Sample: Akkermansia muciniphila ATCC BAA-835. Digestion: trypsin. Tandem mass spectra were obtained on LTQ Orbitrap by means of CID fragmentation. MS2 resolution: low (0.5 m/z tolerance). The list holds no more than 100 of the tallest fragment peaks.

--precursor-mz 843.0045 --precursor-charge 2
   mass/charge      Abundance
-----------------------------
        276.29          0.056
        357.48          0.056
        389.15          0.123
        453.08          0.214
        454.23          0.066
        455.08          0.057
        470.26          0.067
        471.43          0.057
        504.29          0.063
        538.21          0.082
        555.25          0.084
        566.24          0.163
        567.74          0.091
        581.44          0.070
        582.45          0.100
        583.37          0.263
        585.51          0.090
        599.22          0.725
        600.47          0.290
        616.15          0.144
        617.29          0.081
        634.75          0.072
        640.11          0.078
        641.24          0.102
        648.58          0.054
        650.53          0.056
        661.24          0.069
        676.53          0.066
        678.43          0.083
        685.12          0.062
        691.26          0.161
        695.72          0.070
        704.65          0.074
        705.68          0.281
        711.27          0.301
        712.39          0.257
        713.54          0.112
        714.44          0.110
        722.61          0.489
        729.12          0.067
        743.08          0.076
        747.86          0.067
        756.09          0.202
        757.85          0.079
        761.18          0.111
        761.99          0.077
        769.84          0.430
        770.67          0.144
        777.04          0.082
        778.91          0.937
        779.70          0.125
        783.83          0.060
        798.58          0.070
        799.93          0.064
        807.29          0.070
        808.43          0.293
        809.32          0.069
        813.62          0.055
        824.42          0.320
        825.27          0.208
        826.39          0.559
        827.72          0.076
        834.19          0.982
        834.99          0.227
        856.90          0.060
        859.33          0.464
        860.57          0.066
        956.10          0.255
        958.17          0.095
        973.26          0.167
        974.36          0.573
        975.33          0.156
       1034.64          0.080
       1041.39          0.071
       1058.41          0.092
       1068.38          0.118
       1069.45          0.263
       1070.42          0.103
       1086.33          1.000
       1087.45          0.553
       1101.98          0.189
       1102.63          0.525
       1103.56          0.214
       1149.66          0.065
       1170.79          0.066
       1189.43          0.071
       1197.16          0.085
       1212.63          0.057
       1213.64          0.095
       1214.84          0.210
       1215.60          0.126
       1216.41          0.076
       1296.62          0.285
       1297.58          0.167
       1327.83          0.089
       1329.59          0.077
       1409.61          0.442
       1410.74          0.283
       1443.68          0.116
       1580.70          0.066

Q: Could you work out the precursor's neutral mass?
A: The calculation (m/z − 1.00728) × 2 returns 1683.994 Da.

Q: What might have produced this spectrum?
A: KINNLKDFLPLLEK - very strong

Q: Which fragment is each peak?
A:
389.15 → y3
453.08 → b4-NH3
454.23 → b4-NH3 M+1
470.26 → b4
555.25 → a5
566.24 → b5-NH3
583.37 → b5
599.22 → y5
711.27 → b6
722.61 → y12(2+)
769.84 → b13(2+) or y13-H2O(2+)
778.91 → y13(2+)
808.43 → b7-H2O
826.39 → b7
834.19 → precursor-H2O(2+)
859.33 → y7
973.26 → b8
974.36 → y8
975.33 → y8 M+1
1068.38 → b9-H2O
1069.45 → b9-NH3
1070.42 → b9-NH3 M+1
1086.33 → b9
1087.45 → b9 M+1
1102.63 → y9
1103.56 → y9 M+1
1296.62 → b11
1297.58 → b11 M+1
1329.59 → y11
1409.61 → b12
1410.74 → b12 M+1
1443.68 → y12

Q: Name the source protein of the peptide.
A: Chaperonin GroEL (groEL, B2UKV8), residues 225 to 238.

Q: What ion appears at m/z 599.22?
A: The ion y5 accounts for m/z 599.22: the last 5 residues (PLLEK), charge 1+.